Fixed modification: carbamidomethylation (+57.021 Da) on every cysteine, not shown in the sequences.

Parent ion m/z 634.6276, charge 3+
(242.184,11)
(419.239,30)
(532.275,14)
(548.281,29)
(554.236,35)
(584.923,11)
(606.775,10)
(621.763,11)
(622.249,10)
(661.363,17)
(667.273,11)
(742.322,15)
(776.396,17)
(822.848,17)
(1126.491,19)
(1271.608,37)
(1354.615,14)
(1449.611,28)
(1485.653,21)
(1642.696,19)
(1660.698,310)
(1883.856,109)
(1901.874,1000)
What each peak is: 419.239 y3 +PFR; 548.281 y4 +E; 661.363 y5 +L; 776.396 y6 +D; 1449.611 y11; 1660.698 y13 +PN; 554.236 y13^3+; 242.184 b2 +KI; 1126.491 b9; 1354.615 b11 +DL; 742.322 b12^2+ +E; 1642.696 y13-H2O; 1901.874 prec
Call: KIPNPDFFEDLEPFR + a calcium ion in place of two protons (+37.947 Da) (site open), probability 0.40
Precursor neutral mass: 1900.861 Da

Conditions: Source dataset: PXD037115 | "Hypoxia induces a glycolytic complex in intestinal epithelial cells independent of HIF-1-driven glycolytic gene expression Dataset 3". Source species: Homo sapiens. Digestion protease: trypsin. Mass spectrometer: Q Exactive. The software merged each recognised isotope cluster into one peak at charge 1.